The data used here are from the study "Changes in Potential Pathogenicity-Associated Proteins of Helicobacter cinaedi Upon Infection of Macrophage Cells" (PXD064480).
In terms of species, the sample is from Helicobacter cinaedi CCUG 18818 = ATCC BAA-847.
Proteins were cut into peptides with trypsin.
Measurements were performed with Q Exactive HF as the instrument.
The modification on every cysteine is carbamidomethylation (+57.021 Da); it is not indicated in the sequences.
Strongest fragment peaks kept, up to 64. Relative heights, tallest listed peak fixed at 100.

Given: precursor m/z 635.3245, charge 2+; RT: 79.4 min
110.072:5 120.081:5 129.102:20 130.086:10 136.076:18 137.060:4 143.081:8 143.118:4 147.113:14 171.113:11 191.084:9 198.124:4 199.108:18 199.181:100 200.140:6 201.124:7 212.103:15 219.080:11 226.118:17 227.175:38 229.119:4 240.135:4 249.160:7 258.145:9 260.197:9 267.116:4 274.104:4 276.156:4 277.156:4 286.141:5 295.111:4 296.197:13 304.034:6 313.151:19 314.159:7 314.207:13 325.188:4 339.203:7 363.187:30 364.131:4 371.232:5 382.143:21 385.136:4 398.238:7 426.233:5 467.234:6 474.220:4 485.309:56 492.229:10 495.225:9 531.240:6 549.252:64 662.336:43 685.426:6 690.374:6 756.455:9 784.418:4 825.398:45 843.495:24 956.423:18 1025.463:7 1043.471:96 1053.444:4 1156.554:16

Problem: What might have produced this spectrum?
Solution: ILSMYIGESEK
Match confidence: 99%

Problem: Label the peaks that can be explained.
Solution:
199.18  a2
1043.47  y9
549.25  y5
825.40  y7
662.34  y6
227.18  b2
363.19  y3
382.14  SMY internal
129.10  y1-H2O
136.08  imm(Y)
1156.55  y10
147.11  y1
314.21  b3
296.20  b3-H2O
171.11  IG internal
219.08  SM internal
492.23  y4
130.09  y1-NH3
191.08  SM-CO internal
258.15  y2-H2O
495.23  LSMY internal
201.12  LS internal
249.16  YI-CO internal
1025.46  y9-H2O
531.24  y5-H2O
474.22  y4-H2O
267.12  MY-CO internal
295.11  MY internal
277.16  YI internal
276.16  y2
364.13  SMY-H2O internal
274.10  GES internal
143.12  IG-CO internal

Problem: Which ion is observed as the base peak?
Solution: Peak m/z 199.181 -> a2: the first 2 residues (IL), charge 1+, minus CO.

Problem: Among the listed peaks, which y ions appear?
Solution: y1, y2, y3, y4, y5, y6, y7, y9 and y10.

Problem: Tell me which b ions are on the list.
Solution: b2 and b3.

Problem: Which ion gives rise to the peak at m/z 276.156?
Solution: That peak, m/z 276.156, is y2: the last 2 residues (EK), charge 1+.